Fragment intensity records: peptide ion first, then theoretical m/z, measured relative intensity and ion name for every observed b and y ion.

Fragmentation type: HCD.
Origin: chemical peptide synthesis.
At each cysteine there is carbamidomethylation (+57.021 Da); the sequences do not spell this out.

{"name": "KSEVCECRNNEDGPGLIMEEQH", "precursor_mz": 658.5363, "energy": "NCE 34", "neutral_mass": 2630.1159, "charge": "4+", "masses": [156.077, 173.092, 216.134, 284.135, 337.134, 345.177, 393.676, 413.178, 444.245, 527.255, 542.221, 559.232, 582.250, 639.272, 673.261, 703.793, 761.306, 786.345, 789.817, 838.344, 866.854, 899.429, 923.396, 956.451, 979.938], "heights": [80, 4, 4, 12, 10, 3, 3, 17, 6, 3, 42, 2, 3, 8, 96, 10, 28, 28, 50, 4, 100, 4, 46, 4, 6], "ion": ["y1", "b3++", "b2", "y2", "y5++", "b3", "y6++", "y3", "b4", "y9++", "y4", "b14+++", "b9++", "b10++", "y5", "b11++", "b12++", "y6", "b13++", "b14++", "b15++", "y7", "b16++", "y8", "b17++"]}

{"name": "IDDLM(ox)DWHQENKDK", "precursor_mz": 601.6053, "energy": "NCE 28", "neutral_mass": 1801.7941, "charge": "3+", "masses": [147.113, 229.118, 262.140, 344.145, 390.235, 449.723, 504.278, 542.762, 600.276, 633.320, 673.793, 719.292, 730.335, 761.379, 787.849, 828.852, 845.362, 898.438, 1084.517, 1199.544], "heights": [4, 22, 5, 12, 1, 3, 3, 9, 8, 3, 15, 2, 18, 5, 64, 2, 100, 5, 4, 3], "ion": ["y1", "b2", "y2", "b3", "y3", "y7++", "y4", "y8++", "y9++", "y5", "y10++", "b6", "y11++", "y6", "y12++", "b13++", "y13++", "y7", "y8", "y9"]}

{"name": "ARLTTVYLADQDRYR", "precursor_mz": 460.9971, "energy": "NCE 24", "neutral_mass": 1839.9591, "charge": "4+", "masses": [247.645, 321.700, 346.177, 369.188, 400.532, 403.232, 426.702, 442.277, 462.220, 494.283, 518.762, 543.325, 600.294, 642.393, 649.828, 805.457], "heights": [2, 1, 3, 8, 9, 1, 6, 2, 57, 2, 57, 27, 100, 26, 6, 7], "ion": ["y3++", "b6++", "y8+++", "y5++", "y9+++", "b7++", "y6++", "b4", "y7++", "y3", "y8++", "b5", "y9++", "b6", "y10++", "b7"]}

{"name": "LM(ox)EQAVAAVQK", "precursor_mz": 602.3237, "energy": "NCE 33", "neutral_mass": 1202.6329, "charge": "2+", "masses": [147.113, 261.127, 275.171, 374.240, 390.169, 445.277, 516.314, 518.228, 545.782, 589.265, 615.382, 686.420, 688.333, 759.371, 814.478, 830.408, 943.521, 1090.556], "heights": [20, 59, 38, 36, 24, 40, 76, 9, 6, 9, 46, 69, 5, 6, 36, 5, 100, 4], "ion": ["y1", "b2", "y2", "y3", "b3", "y4", "y5", "b4", "y10++", "b5", "y6", "y7", "b6", "b7", "y8", "b8", "y9", "y10"]}

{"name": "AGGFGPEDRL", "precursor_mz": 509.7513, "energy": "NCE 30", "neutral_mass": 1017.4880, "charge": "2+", "masses": [129.066, 132.102, 186.087, 288.203, 315.166, 333.156, 343.677, 390.177, 403.230, 417.211, 445.722, 474.233, 532.273, 629.325, 686.347, 833.415, 890.437, 947.458], "heights": [7, 8, 14, 6, 21, 3, 15, 4, 7, 12, 2, 1, 4, 49, 100, 7, 8, 7], "ion": ["b2", "y1", "b3", "y2", "y5++", "b4", "y6++", "b5", "y3", "y7++", "y8++", "y9++", "y4", "y5", "y6", "y7", "y8", "y9"]}

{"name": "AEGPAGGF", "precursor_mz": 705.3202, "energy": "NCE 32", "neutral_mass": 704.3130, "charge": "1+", "masses": [166.086, 201.087, 223.108, 258.108, 280.129, 351.166, 355.161, 426.198, 448.219, 483.220, 505.241, 540.241, 634.283], "heights": [7, 4, 3, 14, 9, 8, 11, 16, 78, 19, 100, 11, 3], "ion": ["y1", "b2", "y2", "b3", "y3", "y4", "b4", "b5", "y5", "b6", "y6", "b7", "y7"]}

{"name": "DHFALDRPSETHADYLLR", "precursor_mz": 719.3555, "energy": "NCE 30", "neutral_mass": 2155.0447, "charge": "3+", "masses": [175.119, 253.093, 400.162, 444.240, 471.199, 494.764, 564.350, 584.283, 651.328, 679.377, 699.310, 703.826, 729.378, 739.345, 750.414, 786.892, 796.858, 843.434, 855.411, 878.390, 878.952, 887.473, 952.487, 988.521, 1168.538, 1269.586, 1301.648], "heights": [8, 77, 23, 7, 7, 6, 19, 2, 2, 6, 3, 4, 15, 4, 14, 10, 6, 23, 2, 3, 71, 3, 100, 3, 3, 2, 4], "ion": ["y1", "b2", "b3", "y7++", "b4", "y8++", "y4", "b5", "y11++", "y5", "b6", "b12++", "y12++", "b13++", "y6", "y13++", "b14++", "y14++", "b7", "b15++", "y15++", "y7", "y16++", "y8", "b10", "b11", "y11"]}

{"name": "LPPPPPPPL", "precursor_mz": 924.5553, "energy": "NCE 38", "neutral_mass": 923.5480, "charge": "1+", "masses": [211.144, 229.155, 308.197, 326.207, 405.250, 423.260, 520.313, 617.366, 714.419], "heights": [8, 40, 7, 92, 5, 100, 71, 22, 6], "ion": ["b2", "y2", "b3", "y3", "b4", "y4", "y5", "y6", "y7"]}

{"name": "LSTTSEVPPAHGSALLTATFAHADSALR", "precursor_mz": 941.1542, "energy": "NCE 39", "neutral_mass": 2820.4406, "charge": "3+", "masses": [175.119, 201.123, 359.240, 385.201, 420.720, 446.272, 561.299, 619.293, 632.336, 769.395, 840.432, 987.501, 1004.024, 1052.550, 1088.548, 1159.585, 1260.633, 1373.717, 1486.801, 1557.838, 1644.870, 1701.892], "heights": [33, 18, 4, 31, 4, 100, 20, 10, 30, 40, 26, 28, 7, 34, 29, 27, 48, 25, 15, 10, 6, 14], "ion": ["y1", "b2", "y3", "y7++", "y8++", "y4", "y5", "b6", "y6", "y7", "y8", "y9", "y20++", "y21++", "y10", "y11", "y12", "y13", "y14", "y15", "y16", "y17"]}

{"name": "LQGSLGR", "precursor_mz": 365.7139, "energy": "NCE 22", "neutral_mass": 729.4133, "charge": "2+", "masses": [175.119, 232.140, 242.150, 299.171, 309.172, 345.224, 432.257, 489.278, 617.337], "heights": [4, 4, 29, 2, 12, 2, 4, 100, 16], "ion": ["y1", "y2", "b2", "b3", "y6++", "y3", "y4", "y5", "y6"]}

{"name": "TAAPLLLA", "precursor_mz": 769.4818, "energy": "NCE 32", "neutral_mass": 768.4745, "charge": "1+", "masses": [173.092, 244.129, 316.223, 341.182, 454.266, 526.360, 567.350, 597.397, 680.434], "heights": [27, 42, 24, 47, 85, 100, 79, 10, 24], "ion": ["b2", "b3", "y3", "b4", "b5", "y5", "b6", "y6", "b7"]}

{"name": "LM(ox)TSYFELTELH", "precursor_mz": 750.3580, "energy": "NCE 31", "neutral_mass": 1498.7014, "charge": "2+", "masses": [156.077, 261.127, 269.161, 362.174, 398.203, 444.727, 449.206, 499.251, 612.335, 620.298, 693.816, 741.378, 888.446, 1051.510, 1138.542, 1239.589], "heights": [100, 89, 51, 27, 27, 3, 5, 46, 35, 5, 3, 46, 57, 32, 35, 78], "ion": ["y1", "b2", "y2", "b3", "y3", "y7++", "b4", "y4", "y5", "y10++", "y11++", "y6", "y7", "y8", "y9", "y10"]}

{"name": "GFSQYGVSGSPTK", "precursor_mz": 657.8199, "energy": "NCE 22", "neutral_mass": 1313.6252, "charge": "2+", "masses": [147.113, 205.097, 248.160, 292.129, 345.213, 420.188, 432.245, 448.230, 489.267, 512.259, 555.775, 576.299, 583.251, 629.309, 675.367, 732.389, 739.341, 826.373, 883.394, 895.452, 970.427, 1023.511, 1110.543, 1168.527], "heights": [5, 31, 1, 15, 29, 13, 12, 3, 23, 12, 59, 68, 31, 4, 16, 100, 16, 5, 3, 73, 8, 11, 24, 3], "ion": ["y1", "b2", "y2", "b3", "y3", "b4", "y4", "y9++", "y5", "y10++", "y11++", "y6", "b5", "y12++", "y7", "y8", "b7", "b8", "b9", "y9", "b10", "y10", "y11", "b12"]}

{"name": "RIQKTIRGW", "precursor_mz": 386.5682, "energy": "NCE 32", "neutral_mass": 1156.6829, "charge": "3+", "masses": [205.097, 262.119, 270.192, 314.200, 398.251, 418.220, 477.304, 526.346, 531.304, 632.352, 760.446], "heights": [9, 5, 57, 8, 39, 37, 5, 38, 88, 100, 15], "ion": ["y1", "y2", "b2", "b5++", "b3", "y3", "b8++", "b4", "y4", "y5", "y6"]}